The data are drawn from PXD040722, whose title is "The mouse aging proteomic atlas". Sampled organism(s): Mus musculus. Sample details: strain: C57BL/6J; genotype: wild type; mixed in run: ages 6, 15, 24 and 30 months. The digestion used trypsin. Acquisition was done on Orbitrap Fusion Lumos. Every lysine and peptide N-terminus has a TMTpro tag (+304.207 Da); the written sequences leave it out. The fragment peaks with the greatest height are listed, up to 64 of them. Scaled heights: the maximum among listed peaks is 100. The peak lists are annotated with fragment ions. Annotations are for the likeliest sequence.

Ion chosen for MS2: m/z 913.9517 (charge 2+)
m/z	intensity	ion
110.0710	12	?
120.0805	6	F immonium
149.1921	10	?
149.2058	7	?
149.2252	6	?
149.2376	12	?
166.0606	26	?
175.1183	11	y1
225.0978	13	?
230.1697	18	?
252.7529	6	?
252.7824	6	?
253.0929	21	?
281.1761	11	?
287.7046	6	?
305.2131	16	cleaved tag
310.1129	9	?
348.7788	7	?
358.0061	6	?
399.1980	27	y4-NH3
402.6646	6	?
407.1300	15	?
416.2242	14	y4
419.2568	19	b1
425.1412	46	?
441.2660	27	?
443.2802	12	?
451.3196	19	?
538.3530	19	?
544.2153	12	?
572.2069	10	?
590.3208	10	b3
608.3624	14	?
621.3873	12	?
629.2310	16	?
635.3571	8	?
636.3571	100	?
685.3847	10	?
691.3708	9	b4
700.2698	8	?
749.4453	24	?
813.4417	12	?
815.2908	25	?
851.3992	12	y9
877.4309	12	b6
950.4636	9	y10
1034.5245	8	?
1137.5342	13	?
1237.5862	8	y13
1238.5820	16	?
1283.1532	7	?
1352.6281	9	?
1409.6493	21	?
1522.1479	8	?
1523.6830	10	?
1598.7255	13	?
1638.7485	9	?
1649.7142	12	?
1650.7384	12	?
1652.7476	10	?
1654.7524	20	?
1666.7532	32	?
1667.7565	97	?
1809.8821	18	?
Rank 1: NGNTGEVGFSGSP(+15.99)GAR (confidence 40%)